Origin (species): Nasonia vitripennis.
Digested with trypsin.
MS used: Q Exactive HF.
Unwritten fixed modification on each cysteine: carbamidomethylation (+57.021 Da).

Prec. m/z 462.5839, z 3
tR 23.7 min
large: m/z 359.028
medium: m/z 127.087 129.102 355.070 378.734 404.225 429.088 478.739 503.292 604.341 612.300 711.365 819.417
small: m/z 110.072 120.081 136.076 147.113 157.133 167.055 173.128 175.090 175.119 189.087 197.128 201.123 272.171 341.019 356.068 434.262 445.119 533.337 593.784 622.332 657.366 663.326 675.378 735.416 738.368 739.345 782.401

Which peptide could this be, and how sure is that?
KPVGDDVATVTQR, almost certain

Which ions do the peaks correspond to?
175.119 [y1], 404.225 [y3], 503.292 [y4], 604.341 [y5], 675.378 [y6], 612.300 [b6], 711.365 [b7], 782.401 [b8], 657.366 [y6-H2O]